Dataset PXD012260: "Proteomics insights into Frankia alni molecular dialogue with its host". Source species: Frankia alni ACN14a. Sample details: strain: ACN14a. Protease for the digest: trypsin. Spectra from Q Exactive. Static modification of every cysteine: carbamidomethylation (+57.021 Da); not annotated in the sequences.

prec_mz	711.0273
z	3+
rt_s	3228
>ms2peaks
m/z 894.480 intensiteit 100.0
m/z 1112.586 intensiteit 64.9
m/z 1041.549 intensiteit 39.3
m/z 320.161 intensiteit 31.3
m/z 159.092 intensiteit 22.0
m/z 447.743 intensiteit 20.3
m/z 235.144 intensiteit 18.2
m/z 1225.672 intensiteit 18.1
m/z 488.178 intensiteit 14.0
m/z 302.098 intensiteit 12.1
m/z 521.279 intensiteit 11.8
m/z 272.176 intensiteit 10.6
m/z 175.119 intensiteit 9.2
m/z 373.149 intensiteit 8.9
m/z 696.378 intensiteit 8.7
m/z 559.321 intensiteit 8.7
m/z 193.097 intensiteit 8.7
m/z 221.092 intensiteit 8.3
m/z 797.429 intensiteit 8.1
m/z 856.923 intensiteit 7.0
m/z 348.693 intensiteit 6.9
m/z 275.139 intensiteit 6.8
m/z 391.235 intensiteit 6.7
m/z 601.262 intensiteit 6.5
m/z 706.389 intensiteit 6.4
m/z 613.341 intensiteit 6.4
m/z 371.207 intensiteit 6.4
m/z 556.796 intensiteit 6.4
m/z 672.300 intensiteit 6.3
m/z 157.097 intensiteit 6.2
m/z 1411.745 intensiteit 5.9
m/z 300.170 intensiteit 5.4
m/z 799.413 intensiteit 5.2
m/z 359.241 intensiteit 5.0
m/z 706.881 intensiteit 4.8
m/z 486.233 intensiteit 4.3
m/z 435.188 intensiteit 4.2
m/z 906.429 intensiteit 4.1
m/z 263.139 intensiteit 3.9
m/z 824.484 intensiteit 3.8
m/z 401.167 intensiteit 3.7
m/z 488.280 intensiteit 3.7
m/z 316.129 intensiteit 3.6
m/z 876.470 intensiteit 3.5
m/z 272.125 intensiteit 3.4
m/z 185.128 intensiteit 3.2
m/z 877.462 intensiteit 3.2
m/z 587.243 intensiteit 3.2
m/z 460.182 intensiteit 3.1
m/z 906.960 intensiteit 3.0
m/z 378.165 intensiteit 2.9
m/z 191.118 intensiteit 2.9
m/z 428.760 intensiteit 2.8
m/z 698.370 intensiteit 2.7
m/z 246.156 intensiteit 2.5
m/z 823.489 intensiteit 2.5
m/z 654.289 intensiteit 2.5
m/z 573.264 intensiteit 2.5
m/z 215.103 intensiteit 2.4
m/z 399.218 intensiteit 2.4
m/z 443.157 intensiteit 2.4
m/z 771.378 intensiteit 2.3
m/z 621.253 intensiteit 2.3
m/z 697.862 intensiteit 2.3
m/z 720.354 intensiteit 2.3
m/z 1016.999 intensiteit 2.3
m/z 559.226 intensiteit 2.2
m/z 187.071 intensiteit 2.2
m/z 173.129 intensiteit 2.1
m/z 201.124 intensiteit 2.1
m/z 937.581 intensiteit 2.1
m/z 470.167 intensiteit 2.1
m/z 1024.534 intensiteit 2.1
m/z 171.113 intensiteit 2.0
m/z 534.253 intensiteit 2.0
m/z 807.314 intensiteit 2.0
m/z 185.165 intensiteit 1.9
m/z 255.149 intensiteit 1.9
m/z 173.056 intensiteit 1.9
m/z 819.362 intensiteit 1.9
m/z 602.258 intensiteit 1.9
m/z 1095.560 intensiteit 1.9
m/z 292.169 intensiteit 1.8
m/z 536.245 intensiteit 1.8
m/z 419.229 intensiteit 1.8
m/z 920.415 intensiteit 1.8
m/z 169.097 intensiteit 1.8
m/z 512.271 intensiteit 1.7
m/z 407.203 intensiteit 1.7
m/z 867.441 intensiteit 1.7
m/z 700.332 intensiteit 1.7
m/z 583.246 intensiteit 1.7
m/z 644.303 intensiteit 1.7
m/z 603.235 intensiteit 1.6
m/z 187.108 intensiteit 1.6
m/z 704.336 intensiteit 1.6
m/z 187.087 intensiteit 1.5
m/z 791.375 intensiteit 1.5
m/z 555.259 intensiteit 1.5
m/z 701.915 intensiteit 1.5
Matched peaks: 175.119 y1 +R, 246.156 y2 +A, 359.241 y3 +L, 488.280 y4 +E, 559.321 y5 +A, 696.378 y6 +H, 348.693 y6++, 797.429 y7 +T, 399.218 y7++, 894.480 y8 +P, 447.743 y8++, 1041.549 y9 +F, 521.279 y9++, 1112.586 y10 +A, 556.796 y10++, 1225.672 y11 +I, 613.341 y11++, 1411.745 y12 +W, 799.413 y14++ +GE, 856.923 y15++ +D, 157.097 b2 +VG, 320.161 b3 +Y, 419.229 b4 +V, 534.253 b5 +D, 876.470 y8-H2O, 877.462 y8-NH3, 512.271 y9-H2O++, 1095.560 y10-NH3, 697.862 y12-NH3++, 573.264 b6-H2O, 292.169 a3, 391.235 a4, 173.056 internal-DG, 185.128 internal-IA, 187.071 internal-GE, 187.108 internal-VD-CO, 193.097 internal-GY-CO, 215.103 internal-VD, 221.092 internal-GY, 235.144 internal-YV-CO, 263.139 internal-YV, 272.125 internal-VDG, 272.176 internal-WI-CO, 300.170 internal-WI, 302.098 internal-DGE, 316.129 internal-EW, 371.207 internal-WIA, 373.149 internal-GEW, 378.165 internal-YVD, 401.167 internal-VDGE, 407.203 internal-PTHA, 435.188 internal-GYVD, 486.233 internal-GEWI, 488.178 internal-DGEW, 536.245 internal-PTHAE, 159.092 imm W, 698.370 y12-NH3++ 13C
Peptide: VGYVDGEWIAFPTHAELAR
Reliability: very high
Share of listed intensity explained: 83%
Bond coverage: 16 of 18
Observed mass: 2130.060 Da
Residues whose order the peaks leave open: V1-G2, G6-E7